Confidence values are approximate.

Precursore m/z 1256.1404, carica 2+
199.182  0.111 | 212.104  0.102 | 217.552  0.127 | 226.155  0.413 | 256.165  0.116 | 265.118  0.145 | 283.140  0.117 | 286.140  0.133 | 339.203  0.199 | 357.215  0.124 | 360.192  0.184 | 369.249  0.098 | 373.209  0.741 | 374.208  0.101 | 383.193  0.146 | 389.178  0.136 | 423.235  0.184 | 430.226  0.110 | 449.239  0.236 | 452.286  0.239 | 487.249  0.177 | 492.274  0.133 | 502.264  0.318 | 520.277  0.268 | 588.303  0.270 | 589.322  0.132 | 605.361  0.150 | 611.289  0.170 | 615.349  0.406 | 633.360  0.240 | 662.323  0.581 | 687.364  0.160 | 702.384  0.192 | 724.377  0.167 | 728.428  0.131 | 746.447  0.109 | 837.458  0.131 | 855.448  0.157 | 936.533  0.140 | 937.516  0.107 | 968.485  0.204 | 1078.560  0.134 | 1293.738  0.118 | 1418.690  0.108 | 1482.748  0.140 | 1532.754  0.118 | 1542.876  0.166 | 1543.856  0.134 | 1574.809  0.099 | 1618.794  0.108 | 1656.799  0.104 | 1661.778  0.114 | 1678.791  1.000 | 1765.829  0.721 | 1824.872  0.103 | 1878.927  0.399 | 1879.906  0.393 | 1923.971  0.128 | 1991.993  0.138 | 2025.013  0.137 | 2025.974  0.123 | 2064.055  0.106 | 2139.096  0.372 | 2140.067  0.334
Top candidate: no peptide assigned
Neutral mass: 2510.266 Da

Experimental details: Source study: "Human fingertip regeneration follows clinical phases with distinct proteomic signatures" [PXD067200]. The sample was obtained from Homo sapiens. Recorded for this sample: material: wound fluid; clinical group: fingertip amputation wound; treatment: silicone finger cap. For digestion, trypsin was used. Instrument of acquisition: Q Exactive HF.